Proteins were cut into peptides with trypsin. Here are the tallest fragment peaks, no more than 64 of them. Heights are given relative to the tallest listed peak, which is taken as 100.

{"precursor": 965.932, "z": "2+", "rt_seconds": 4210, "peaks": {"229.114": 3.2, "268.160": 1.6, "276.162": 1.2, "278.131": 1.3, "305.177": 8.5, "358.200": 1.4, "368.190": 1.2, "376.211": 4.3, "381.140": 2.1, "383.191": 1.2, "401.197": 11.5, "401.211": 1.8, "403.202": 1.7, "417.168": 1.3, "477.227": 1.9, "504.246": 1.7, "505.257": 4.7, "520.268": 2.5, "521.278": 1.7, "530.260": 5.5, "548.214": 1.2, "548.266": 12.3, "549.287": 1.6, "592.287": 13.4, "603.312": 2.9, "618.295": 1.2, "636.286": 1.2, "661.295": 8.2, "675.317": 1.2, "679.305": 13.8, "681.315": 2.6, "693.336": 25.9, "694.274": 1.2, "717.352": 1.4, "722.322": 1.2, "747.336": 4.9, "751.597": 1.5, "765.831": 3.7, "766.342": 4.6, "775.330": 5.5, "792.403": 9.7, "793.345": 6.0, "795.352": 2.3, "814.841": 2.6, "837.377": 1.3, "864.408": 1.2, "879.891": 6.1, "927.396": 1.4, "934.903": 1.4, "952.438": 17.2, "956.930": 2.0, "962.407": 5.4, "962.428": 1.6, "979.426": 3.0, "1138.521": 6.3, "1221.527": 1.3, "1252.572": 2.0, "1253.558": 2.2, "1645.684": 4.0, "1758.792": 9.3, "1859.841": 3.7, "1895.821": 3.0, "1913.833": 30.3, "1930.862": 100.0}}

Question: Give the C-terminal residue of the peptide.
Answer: Lysine, i.e. K.

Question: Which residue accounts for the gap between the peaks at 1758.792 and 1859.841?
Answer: The separation is 101.049, consistent with threonine (T) at residue mass 101.048.

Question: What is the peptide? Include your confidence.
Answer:
* ATLDFMNWC[Carbamidomethyl]VTSEAGTK (0.99)

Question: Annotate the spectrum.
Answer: b_3-H2O at 268.16, y_3 at 305.18, y_4-H2O at 358.20, y_4 at 376.21, b_4-H2O at 383.19, b_4 at 401.20, int(TLDF) at 477.23, y_5 at 505.26, b_5-H2O at 530.26, b_5 at 548.27, y_6 at 592.29, b_6-H2O at 661.30, y_7-H2O at 675.32, b_6 at 679.31, y_7 at 693.34, y_13^2 at 765.83, b_7-H2O at 775.33, y_8 at 792.40, b_7 at 793.35, y_14-NH3^2 at 814.84, y_15^2 at 879.89, y_9 at 952.44, precursor-H2O^2 at 956.93, b_8-NH3 at 962.41, b_8 at 979.43, y_10 at 1138.52, y_11 at 1252.57, y_14 at 1645.68, y_15 at 1758.79, y_16 at 1859.84, precursor at 1930.86

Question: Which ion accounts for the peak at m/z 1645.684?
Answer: m/z 1645.684 = y_14; the last 14 residues (DFMNWCVTSEAGTK), charge 1+.

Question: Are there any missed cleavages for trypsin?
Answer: No, none.

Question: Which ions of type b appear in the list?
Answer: b4, b5, b6, b7 and b8.

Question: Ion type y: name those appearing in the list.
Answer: y3, y4, y5, y6, y7, y8, y9, y10, y11, y13, y14, y15 and y16.